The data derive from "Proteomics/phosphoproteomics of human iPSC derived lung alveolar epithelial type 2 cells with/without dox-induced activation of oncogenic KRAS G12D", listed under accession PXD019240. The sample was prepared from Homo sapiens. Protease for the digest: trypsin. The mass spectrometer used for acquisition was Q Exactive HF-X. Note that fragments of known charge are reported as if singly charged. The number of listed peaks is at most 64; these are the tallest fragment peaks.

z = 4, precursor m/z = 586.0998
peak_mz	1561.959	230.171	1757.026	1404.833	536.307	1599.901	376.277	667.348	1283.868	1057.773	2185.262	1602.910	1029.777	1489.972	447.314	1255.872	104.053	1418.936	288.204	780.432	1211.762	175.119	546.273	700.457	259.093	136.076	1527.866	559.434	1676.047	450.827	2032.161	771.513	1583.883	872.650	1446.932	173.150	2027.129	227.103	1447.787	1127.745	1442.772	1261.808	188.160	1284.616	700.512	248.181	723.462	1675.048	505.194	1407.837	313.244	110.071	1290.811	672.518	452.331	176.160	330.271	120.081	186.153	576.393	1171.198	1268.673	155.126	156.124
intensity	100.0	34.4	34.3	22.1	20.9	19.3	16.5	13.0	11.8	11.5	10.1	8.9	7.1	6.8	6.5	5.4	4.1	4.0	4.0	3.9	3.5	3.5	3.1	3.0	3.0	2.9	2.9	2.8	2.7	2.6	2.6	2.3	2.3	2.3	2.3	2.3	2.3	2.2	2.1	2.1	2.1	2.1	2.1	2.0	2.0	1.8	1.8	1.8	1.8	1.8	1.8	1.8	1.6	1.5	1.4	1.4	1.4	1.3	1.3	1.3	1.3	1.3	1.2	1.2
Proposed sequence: [+229.1629]-K[+229.1629]LK[+229.1629]PEYDIMC[+57.0215]K[+229.1629]
Certainty: very strong
Could also be: none found
Chemical formula: C95[13C]16H185N19[15N]4O26S2; Monoisotopic mass: 2340.3721 Da; Intensity explained: 59%
Explained peaks: immonium M (104.053), immonium Y (136.076), int. PE (227.103), cleaved tag (230.171), y1 (376.277), int. PEYD (505.194), y2 (536.307), a1 (559.434), y3 (667.348), a2 (672.518), b2 (700.512), y4 (780.432), a3 (1029.777), b3 (1057.773), prec(2+) (1171.198), a5 (1255.872), b5 (1283.868), y8 (1284.616), a6 (1418.936), b6 (1446.932), b7 (1561.959), b8 (1675.048), b8 iso1 (1676.047)